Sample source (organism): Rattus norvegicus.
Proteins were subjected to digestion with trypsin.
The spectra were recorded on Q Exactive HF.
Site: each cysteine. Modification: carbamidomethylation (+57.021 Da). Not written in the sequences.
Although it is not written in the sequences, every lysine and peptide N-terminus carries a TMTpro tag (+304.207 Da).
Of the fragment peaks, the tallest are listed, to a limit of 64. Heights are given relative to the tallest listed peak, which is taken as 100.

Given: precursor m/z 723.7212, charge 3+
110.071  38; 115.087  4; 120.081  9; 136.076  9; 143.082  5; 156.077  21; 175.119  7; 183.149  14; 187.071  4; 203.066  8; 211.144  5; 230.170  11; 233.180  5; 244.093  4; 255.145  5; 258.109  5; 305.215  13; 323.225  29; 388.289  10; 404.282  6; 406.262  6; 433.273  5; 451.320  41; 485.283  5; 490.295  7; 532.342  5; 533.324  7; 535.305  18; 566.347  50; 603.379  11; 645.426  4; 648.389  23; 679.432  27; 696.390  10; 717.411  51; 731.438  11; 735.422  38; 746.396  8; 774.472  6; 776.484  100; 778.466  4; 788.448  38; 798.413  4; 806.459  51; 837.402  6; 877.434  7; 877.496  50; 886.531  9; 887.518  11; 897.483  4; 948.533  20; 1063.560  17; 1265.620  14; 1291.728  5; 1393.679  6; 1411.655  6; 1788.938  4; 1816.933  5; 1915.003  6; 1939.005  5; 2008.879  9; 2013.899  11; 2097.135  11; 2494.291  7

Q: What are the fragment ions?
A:
- 115.087: int AA-CO
- 143.082: int AA
- 183.149: int PL-CO
- 187.071: int AD
- 203.066: int DS
- 211.144: int PL
- 244.093: int DQ
- 258.109: int AAD
- 305.215: intact tag
- 406.262: b1
- 451.320: y1
- 535.305: b2
- 566.347: y2
- 648.389: b3
- 679.432: y3
- 717.411: b4-H2O
- 735.422: b4
- 776.484: y4
- 778.466: a5
- 788.448: b5-H2O
- 806.459: b5
- 877.496: b6
- 886.531: y5-H2O
- 887.518: y5-NH3
- 948.533: b7
- 1063.560: b8
- 1265.620: b10
- 1393.679: b11

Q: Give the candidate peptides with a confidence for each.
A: TELSAAADSDQPLDK
Match confidence: near certain, 99%

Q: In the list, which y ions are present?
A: y1, y2, y3 and y4.

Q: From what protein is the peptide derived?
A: PAX3 and PAX7 binding protein 1 (Paxbp1, D4A8C8), residues 151 to 165; the same sequence is also encoded elsewhere (other genes: 1).

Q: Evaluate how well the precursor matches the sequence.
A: The expected m/z is 723.7225, making the error -1.9 ppm.